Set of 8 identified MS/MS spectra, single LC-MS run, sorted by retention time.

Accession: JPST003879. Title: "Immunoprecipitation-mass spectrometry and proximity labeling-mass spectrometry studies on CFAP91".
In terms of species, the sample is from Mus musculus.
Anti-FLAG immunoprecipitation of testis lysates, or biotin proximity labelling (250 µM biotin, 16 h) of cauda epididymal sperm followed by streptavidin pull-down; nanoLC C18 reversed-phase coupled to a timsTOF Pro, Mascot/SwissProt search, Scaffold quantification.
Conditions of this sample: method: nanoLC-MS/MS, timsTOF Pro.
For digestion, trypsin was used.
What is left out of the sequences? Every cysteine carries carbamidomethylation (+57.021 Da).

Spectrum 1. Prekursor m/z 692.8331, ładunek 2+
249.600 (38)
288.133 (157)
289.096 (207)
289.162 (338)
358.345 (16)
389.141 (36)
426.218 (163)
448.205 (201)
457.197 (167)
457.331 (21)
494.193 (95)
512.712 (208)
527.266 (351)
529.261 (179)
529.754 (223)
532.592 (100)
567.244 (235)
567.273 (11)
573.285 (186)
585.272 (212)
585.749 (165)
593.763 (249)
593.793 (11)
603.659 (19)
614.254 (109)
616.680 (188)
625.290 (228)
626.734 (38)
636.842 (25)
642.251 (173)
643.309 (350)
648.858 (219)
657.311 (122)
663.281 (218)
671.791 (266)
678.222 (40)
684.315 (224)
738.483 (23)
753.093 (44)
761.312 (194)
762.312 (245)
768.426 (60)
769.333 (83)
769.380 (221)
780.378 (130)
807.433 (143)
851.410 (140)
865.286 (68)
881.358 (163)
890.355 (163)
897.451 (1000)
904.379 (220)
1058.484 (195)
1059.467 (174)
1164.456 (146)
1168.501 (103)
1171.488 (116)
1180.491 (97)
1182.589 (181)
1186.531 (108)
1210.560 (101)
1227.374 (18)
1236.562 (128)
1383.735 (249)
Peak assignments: 289.16 (y2); 426.22 (y3); 527.27 (y4); 769.38 (y6); 897.45 (y7); 1186.53 (y9); 593.76 (y9 2+); 643.31 (y10 2+); 1210.56 (b10); 1168.50 (y9-H2O); 684.32 (p-NH3 2+)
Likeliest peptide: VVECQLETHNR
Probability: 0.99
Theoretical neutral mass: 1383.6565 Da; Backbone bonds with an ion: 8 of 10

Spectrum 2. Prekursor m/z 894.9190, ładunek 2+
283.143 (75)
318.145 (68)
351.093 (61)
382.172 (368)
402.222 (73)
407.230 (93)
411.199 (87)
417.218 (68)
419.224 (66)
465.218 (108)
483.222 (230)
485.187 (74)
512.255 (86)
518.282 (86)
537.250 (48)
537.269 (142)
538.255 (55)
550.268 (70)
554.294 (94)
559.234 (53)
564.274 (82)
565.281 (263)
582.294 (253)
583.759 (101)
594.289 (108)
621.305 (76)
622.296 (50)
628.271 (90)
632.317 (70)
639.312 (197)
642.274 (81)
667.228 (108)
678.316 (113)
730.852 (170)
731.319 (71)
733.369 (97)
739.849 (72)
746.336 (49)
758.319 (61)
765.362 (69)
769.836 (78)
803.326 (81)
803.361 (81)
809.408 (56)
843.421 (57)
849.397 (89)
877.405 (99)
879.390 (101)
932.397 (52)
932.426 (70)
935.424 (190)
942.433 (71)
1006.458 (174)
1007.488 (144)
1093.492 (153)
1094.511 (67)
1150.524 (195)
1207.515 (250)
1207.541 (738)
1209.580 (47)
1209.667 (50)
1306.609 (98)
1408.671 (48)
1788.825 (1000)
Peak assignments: 518.28 (y4); 632.32 (y5); 733.37 (y6); 935.42 (y8); 1006.46 (y9); 1093.49 (y10); 1150.52 (y11); 1207.54 (y12); 1306.61 (y13); 739.85 (y15 2+); 382.17 (b3); 483.22 (b4); 582.29 (b5); 639.31 (b6); 538.26 (y10-H2O 2+); 730.85 (y15-H2O 2+); 465.22 (b4-H2O); 564.27 (b5-H2O); 621.31 (b6-H2O); 678.32 (b7-H2O); 765.36 (b8-H2O); 283.14 (a2); 554.29 (a5); 1788.83 (p); 419.22 (internal FATV)
Likeliest peptide: YFATVGGSASDTNIEEK
Probability: 0.99
Theoretical neutral mass: 1787.8214 Da; Backbone bonds with an ion: 11 of 16

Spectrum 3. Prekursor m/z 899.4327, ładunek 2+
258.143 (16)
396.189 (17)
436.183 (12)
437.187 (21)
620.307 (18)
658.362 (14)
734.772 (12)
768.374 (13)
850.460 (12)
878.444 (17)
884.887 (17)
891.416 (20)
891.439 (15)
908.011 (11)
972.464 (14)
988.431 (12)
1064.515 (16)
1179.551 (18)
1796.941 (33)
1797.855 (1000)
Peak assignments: 436.18 (y3); 620.31 (y5); 878.44 (b7); 1064.52 (b9); 258.14 (y2-H2O); 1179.55 (y10-NH3); 850.46 (a7); 1797.86 (p)
Likeliest peptide: RVVCSYLGENALCEK
Probability: 0.90
Theoretical neutral mass: 1796.8549 Da; Backbone bonds with an ion: 4 of 14

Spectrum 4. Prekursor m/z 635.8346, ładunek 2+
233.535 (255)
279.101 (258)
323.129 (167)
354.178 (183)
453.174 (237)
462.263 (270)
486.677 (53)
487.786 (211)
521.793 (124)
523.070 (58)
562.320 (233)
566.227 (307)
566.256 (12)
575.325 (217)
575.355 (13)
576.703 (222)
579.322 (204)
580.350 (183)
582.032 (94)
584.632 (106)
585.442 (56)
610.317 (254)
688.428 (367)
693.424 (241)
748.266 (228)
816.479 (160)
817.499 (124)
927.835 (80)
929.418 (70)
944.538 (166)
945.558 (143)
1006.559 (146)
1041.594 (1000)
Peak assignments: 462.26 (y4); 688.43 (y6); 816.48 (y7); 944.54 (y8); 1041.59 (y9); 566.23 (b5-NH3); 354.18 (internal PQQ); 693.42 (internal PQQLLL)
Likeliest peptide: NDPQQLLLDSK
Probability: 0.99
Theoretical neutral mass: 1269.6565 Da; Backbone bonds with an ion: 5 of 10

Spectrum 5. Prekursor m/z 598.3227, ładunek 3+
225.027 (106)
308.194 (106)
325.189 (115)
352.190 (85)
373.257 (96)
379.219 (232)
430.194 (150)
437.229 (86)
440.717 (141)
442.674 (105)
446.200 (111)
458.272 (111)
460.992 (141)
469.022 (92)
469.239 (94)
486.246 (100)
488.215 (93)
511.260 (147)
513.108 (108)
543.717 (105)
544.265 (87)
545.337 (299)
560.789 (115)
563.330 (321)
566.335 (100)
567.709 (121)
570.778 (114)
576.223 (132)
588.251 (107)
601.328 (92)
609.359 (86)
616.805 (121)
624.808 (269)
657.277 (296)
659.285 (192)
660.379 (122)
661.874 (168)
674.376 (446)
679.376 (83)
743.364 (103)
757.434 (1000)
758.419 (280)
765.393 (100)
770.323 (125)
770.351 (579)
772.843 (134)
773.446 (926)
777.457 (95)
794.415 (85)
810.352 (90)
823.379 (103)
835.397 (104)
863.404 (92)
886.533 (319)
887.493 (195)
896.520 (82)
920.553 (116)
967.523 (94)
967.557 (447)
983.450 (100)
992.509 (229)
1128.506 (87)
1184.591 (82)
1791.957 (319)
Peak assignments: 545.34 (y5); 674.38 (y6); 773.45 (y7); 886.53 (y8); 657.28 (b5); 770.35 (b6); 624.81 (b10 2+)
Likeliest peptide: CRPQDLHLVESAVLR
Probability: 0.90
Theoretical neutral mass: 1791.9414 Da; Backbone bonds with an ion: 6 of 14

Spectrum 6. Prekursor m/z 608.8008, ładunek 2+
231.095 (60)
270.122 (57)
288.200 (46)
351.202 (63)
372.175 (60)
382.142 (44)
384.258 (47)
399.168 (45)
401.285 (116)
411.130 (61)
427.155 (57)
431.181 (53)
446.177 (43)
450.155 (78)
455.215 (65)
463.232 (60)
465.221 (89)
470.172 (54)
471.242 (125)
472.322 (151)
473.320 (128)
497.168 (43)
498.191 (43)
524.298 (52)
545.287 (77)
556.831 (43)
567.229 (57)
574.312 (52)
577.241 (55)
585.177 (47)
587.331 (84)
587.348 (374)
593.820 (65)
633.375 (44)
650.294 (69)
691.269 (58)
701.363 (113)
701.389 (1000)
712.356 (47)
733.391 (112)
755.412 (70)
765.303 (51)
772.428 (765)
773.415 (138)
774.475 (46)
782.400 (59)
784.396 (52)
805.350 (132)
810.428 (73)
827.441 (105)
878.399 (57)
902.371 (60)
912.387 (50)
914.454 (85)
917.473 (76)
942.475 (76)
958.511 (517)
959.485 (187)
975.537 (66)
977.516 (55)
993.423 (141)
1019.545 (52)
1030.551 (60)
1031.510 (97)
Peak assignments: 288.20 (y2); 401.29 (y3); 472.32 (y4); 587.35 (y5); 701.39 (y6); 351.20 (y6 2+); 772.43 (y7); 958.51 (y8); 384.26 (y3-NH3); 755.41 (y7-NH3); 471.24 (y8-NH3 2+); 427.16 (b3-H2O); 498.19 (b4-H2O); 231.10 (a2)
Likeliest peptide: EEWANDALLR
Probability: 0.99
Theoretical neutral mass: 1215.5884 Da; Backbone bonds with an ion: 7 of 9

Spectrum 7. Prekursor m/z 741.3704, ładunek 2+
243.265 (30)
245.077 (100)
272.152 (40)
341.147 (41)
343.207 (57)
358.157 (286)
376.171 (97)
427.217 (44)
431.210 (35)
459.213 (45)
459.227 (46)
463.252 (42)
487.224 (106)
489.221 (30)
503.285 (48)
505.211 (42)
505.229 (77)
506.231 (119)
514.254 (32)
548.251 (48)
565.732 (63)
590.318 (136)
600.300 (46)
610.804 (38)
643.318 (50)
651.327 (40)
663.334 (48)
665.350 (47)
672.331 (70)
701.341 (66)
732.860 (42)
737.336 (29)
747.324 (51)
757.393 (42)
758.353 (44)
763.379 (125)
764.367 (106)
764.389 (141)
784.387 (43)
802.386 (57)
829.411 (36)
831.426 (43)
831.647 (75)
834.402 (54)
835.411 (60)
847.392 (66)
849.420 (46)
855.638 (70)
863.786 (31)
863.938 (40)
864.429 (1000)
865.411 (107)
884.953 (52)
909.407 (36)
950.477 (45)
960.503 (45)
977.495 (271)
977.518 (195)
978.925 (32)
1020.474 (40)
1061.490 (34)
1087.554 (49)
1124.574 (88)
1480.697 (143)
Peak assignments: 763.38 (y7); 864.43 (y8); 977.52 (y9); 1124.57 (y10); 245.08 (b2); 358.16 (b3); 505.23 (b4); 847.39 (y8-NH3); 960.50 (y9-NH3); 487.22 (b4-H2O); 600.30 (b5-H2O); 701.34 (b6-H2O); 802.39 (b7-H2O); 732.86 (p-NH3 2+); 431.21 (internal TTID); 463.25 (internal FLTT)
Likeliest peptide: EDIFLTTIDTGEK
Probability: 0.90
Theoretical neutral mass: 1480.7297 Da; Backbone bonds with an ion: 5 of 12

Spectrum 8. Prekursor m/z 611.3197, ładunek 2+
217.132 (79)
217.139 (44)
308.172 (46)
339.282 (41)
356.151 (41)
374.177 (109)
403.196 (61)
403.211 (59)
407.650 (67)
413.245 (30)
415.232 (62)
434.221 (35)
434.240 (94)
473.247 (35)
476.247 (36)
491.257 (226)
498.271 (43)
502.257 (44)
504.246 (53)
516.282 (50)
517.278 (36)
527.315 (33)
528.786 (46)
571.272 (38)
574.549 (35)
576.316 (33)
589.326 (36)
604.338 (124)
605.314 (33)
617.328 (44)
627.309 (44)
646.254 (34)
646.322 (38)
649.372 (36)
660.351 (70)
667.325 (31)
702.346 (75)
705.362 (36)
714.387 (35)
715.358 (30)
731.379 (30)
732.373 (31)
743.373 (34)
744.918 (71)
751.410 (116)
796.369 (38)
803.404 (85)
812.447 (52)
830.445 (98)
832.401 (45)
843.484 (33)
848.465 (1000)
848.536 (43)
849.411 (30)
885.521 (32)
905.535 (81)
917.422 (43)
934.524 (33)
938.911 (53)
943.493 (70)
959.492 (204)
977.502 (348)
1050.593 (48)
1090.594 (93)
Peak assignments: 434.24 (y3); 491.26 (y4); 604.34 (y5); 751.41 (y6); 848.47 (y7); 977.50 (y8); 1090.59 (y9); 374.18 (b3); 731.38 (b6); 473.25 (y4-H2O); 830.45 (y7-H2O); 959.49 (y8-H2O); 217.14 (a2); 415.23 (internal PFLG); 516.28 (internal PFLGT)
Likeliest peptide: MIEPFLGTWK
Probability: 0.99
Theoretical neutral mass: 1220.6264 Da; Backbone bonds with an ion: 7 of 9